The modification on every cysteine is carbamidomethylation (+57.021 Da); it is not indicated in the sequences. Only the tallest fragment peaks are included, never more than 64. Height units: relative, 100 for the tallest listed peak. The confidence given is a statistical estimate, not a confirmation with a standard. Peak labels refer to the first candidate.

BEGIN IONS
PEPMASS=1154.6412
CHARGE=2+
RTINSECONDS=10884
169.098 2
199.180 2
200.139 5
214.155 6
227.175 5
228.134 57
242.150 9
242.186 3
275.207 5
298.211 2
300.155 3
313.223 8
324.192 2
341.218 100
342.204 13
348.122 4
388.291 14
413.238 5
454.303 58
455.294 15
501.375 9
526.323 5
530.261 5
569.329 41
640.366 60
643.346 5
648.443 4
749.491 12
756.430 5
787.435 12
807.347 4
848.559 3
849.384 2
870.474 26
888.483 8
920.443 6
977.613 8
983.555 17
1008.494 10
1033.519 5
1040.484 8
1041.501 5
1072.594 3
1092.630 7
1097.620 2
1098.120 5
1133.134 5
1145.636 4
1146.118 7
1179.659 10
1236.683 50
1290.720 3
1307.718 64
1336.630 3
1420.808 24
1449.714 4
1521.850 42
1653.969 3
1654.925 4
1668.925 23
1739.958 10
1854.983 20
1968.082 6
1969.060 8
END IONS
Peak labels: y2 +KK = 275.207, y3 +L = 388.291, y4 +I = 501.375, y5 +F = 648.443, y6 +T = 749.491, y7 +V = 848.559, y9 +DE = 1092.630, y10 +S = 1179.659, y11 +G = 1236.683, y12 +A = 1307.718, y13 +I = 1420.808, y14 +T = 1521.850, y15 +F = 1668.925, y16 +A = 1739.958, y16++ = 870.474, y17 +D = 1854.983, y18 +L = 1968.082, y20++ +IL = 1097.620, b2 +(carb)-AI = 228.134, b3 +L = 341.218, b4 +L = 454.303, b5 +D = 569.329, b6 +A = 640.366, b7 +F = 787.435, b8 +T = 888.483, b10 +IA = 1072.594, b9-H2O = 983.555, a2 = 200.139, a3 = 313.223, precursor-H2O++ = 1145.636, internal-IL-CO = 199.180, internal-IL = 227.175, internal-IAG = 242.150, internal-LK = 242.186, internal-LDA = 300.155, internal-LLD = 342.204, internal-LLDA = 413.238, y20++ iso1 = 1098.120
Rank 1: (carb)-AILLDAFTIAGSDEVTFILKK
Confidence: 90%
Other contenders: -
Mods: carbamylation on the N-terminus | Elemental formula: C107H174N24O32 | Calculated monoisotopic mass: 2307.2726 Da | Cleavages seen: 18 of 20 | Source protein: Vitellogenin (NEMVEDRAFT_v1g205229, A7S177) | Location: 442-462 | Species: Nematostella vectensis | Precursor neutral mass: 2307.268 Da

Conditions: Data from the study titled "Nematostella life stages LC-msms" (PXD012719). Organism(s): Nematostella vectensis. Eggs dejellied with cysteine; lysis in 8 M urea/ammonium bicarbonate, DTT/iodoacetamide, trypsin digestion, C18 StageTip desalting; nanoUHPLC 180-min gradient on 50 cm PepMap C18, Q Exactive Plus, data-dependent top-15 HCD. Protease: trypsin. Fragmentation used: HCD.